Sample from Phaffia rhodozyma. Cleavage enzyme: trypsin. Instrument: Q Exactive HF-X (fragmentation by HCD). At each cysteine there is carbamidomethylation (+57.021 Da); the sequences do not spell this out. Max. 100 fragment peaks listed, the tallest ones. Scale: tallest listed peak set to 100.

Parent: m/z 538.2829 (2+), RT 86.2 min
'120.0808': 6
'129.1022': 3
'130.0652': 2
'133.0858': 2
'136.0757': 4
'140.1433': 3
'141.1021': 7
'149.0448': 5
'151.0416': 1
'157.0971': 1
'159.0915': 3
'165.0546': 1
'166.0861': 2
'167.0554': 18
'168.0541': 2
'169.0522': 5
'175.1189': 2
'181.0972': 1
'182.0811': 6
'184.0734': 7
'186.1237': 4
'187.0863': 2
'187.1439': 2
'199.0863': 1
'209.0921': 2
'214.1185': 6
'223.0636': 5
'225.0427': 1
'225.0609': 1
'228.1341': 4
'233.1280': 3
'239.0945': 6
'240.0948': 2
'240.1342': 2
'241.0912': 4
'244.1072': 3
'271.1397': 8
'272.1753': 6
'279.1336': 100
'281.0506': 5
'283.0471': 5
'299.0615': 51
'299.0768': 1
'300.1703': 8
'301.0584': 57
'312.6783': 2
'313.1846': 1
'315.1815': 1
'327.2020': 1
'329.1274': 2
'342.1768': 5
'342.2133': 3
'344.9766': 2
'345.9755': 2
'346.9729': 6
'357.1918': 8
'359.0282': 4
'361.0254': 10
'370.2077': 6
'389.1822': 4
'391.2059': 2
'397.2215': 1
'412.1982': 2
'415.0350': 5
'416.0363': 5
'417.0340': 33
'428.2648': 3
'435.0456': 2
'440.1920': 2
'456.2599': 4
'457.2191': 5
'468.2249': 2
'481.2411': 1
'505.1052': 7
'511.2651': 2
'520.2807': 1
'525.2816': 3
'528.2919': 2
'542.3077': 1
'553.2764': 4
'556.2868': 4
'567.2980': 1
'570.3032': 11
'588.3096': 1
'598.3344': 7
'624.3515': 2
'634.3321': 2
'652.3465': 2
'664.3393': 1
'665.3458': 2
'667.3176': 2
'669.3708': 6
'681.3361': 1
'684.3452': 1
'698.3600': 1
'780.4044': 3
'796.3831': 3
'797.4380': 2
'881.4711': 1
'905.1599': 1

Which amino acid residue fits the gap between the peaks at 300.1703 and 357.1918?
Gap: 57.0215 | Match: glycine (G) | Residue mass: 57.0215

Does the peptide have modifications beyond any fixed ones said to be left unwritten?
Modifications to report: none.

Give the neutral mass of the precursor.
It is 1074.551 Da, since (m/z − 1.00728) × 2 gives that value.

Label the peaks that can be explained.
y1 +Y at 182.0811; y2 +P at 279.1336; b2 +IW at 300.1703; b3 +G at 357.1918; b4 +V at 456.2599; b5 +N at 570.3032; b6 +V at 669.3708; y3-H2O at 389.1822; b5-NH3 at 553.2764; b6-NH3 at 652.3465; b7-NH3 at 780.4044; a2 at 272.1753; a4 at 428.2648; a5 at 542.3077; internal GVN at 271.1397; internal VNV at 313.1846; internal NVQ at 342.1768; internal GVNV at 370.2077; internal WGVN at 457.2191; imm. Y at 136.0757; imm. W at 159.0915

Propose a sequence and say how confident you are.
IWGVNVQPY
Estimated confidence: 0.99

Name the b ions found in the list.
b2, b3, b4, b5 and b6.

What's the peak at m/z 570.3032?
m/z 570.3032 represents b5, namely the first 5 residues (IWGVN), charge 1+.

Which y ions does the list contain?
y1 and y2.